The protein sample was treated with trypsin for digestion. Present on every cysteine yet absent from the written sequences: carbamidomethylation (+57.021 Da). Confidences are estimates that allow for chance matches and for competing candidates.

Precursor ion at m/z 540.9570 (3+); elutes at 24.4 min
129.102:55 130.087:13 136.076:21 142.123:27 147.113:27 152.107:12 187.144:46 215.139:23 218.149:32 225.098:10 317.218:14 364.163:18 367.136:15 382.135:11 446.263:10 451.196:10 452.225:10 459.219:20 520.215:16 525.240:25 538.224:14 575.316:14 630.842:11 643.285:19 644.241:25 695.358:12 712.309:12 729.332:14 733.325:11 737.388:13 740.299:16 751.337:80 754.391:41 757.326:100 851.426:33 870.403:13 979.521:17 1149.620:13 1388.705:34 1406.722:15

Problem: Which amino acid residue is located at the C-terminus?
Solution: It is lysine (K).

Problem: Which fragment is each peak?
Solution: [(147.11, "y1 +K"), (218.15, "y2 +A"), (317.22, "y3 +V"), (446.26, "y4 +E"), (737.39, "y6 +YQ"), (851.43, "y7 +N"), (979.52, "y8 +K"), (1149.62, "y10 +GL"), (575.32, "y10(2+)"), (1406.72, "y12 +QE"), (754.39, "y13(2+) +T"), (215.14, "b2 +LT"), (129.10, "y1-H2O"), (130.09, "y1-NH3"), (1388.71, "y12-H2O"), (695.36, "y12-NH3(2+)"), (187.14, "a2"), (136.08, "imm(Y)")]

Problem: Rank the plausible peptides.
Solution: LTQEGLKNYQEVAK
Confidence: 99%

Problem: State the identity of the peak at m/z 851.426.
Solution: The signal at m/z 851.426 is annotated y7: the last 7 residues (NYQEVAK), charge 1+.

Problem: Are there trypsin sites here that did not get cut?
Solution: The sequence shows 1: after K7.

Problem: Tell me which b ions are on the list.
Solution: b2.